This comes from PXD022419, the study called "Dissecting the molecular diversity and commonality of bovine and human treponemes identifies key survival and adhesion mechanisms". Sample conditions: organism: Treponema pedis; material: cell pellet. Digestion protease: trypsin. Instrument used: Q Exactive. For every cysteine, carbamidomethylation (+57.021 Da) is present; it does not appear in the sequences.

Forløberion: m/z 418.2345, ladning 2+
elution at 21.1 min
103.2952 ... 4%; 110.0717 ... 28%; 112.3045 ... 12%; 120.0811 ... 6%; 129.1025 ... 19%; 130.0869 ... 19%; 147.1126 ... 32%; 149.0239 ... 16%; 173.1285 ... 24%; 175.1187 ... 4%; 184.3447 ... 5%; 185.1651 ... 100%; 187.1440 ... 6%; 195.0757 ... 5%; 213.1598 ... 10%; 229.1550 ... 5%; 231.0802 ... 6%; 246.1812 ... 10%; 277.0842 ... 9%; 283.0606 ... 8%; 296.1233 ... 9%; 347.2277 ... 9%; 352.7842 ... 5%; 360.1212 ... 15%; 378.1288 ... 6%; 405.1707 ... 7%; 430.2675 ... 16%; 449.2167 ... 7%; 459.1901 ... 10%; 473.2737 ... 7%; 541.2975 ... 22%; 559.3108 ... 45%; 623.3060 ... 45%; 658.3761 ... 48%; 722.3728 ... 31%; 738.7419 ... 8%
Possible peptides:
- LVEM[+15.9949]TVK - confident
Molecular formula: C36H66N8O12S; Theoretical neutral mass: 834.4521 Da; Precursor mass error: +2.8 ppm; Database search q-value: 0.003; Residues the ladder does not order: E3-M4
Annotated peaks:
129.1025: y_1-H2O
130.0869: y_1-NH3
147.1126: y_1
185.1651: a_2
213.1598: b_2
229.1550: y_2-NH3
246.1812: y_2
277.0842: int EM[+15.9949]
347.2277: y_3
430.2675: y_4-CH4SO
559.3108: y_5-CH4SO
623.3060: y_5
658.3761: y_6-CH4SO
722.3728: y_6